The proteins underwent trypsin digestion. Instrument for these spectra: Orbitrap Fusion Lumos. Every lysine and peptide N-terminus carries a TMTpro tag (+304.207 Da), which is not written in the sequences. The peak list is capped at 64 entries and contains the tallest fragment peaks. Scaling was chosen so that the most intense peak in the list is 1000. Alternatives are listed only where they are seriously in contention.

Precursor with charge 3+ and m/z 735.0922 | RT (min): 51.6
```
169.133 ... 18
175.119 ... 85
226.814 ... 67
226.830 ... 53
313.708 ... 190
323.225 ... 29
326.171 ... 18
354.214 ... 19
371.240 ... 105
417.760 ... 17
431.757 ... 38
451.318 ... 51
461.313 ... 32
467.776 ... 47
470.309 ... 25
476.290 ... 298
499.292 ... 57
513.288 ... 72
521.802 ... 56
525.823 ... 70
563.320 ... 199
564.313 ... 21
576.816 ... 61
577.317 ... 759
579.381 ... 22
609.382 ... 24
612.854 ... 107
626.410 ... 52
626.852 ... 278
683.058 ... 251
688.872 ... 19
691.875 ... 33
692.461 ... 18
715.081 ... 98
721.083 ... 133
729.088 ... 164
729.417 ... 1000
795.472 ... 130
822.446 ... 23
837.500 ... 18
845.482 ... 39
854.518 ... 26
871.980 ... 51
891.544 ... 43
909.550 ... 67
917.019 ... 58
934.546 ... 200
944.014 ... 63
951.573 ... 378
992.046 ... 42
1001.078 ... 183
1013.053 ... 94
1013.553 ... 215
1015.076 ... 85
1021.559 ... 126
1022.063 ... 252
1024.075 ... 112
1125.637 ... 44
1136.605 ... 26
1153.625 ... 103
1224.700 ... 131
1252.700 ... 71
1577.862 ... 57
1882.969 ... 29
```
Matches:
- RVGGSTYQVPVEVRPVR - almost certain
Chemical formula: C91[13C]7H164N28[15N]2O27
Monoisotopic mass: 2202.2558 Da
Measured neutral mass: 2202.255 Da
Residues the ladder does not order: G3-T6, V11-E12, V13-R14, P15-V16
Marked peaks:
175.119,y(1)
371.240,y(3)
626.410,y(5)
313.708,y(5)++
854.518,y(7)
951.573,y(8)
476.290,y(8)++
525.823,y(9)++
822.446,y(15)++
871.980,y(16)++
461.313,b(1)
431.757,b(6)++
513.288,b(7)++
1153.625,b(8)
577.317,b(8)++
1252.700,b(9)
626.852,b(9)++
1577.862,b(12)
917.019,b(14)++
1015.076,b(16)++
354.214,y(3)-NH3
609.382,y(5)-NH3
837.500,y(7)-NH3
934.546,y(8)-NH3
467.776,y(8)-NH3++
845.482,b(6)-NH3
1136.605,b(8)-NH3
1125.637,a(8)
1224.700,a(9)
729.088,prec-H2O+++
729.417,prec-NH3+++
326.171,int(PVE)